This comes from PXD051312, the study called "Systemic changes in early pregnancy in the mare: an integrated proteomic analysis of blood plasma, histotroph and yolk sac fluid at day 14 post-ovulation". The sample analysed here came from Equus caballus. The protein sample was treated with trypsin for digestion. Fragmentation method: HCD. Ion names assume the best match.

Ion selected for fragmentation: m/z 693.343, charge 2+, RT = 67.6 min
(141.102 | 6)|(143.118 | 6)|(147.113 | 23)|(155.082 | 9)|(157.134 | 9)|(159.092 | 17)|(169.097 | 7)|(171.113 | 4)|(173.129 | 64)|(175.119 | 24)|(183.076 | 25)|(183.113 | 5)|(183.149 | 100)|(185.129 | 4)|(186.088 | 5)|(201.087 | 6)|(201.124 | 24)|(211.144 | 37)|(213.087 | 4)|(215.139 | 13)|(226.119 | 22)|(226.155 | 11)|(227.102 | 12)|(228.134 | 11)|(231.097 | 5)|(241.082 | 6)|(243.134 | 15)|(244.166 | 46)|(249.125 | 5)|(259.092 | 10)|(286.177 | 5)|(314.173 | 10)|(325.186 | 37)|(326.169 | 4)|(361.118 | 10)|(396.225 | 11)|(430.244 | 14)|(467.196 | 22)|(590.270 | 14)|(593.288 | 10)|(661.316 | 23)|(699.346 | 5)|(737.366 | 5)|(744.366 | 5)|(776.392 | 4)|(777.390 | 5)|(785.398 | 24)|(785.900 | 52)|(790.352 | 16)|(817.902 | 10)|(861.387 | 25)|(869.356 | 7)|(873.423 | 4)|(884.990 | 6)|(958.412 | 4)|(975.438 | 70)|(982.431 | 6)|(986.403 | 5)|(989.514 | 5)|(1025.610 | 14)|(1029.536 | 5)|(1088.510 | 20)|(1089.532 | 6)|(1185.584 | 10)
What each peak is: 147.113: y_1 +K; 244.166: y_2 +P; 430.244: y_3 +W; 590.270: y_4 +C(+57.02); 661.316: y_5 +A; 790.352: y_6 +E; 861.387: y_7 +A; 975.438: y_8 +N; 1088.510: y_9 +L; 1185.584: y_10 +P; 593.288: y_10²⁺; 201.124: b_2 +SL; 226.155: y_2-H2O; 958.412: y_8-NH3; 183.113: b_2-H2O; 173.129: a_2; 325.186: internal PLN; 361.118: internal EAC(+57.02); 396.225: internal PLNA; 159.092: imm W
Candidate: SLPLNAEAC(+57.02)WPK
Match confidence: fairly high
Lower-ranked matches: nothing close
Mods: carbamidomethylation on C9 | Theoretical neutral mass: 1384.6809 Da | Matched intensity: 45% | Bonds covered: 10 of 11 | Protein match: Hydroxymethylglutaryl-CoA synthase (HMGCS1, A0A9L0R3B1) | Taxon: Equus caballus | Measured neutral mass: 1384.671 Da | Specificity: one end was not made by the enzyme | Residues whose order the peaks leave open: S1-L2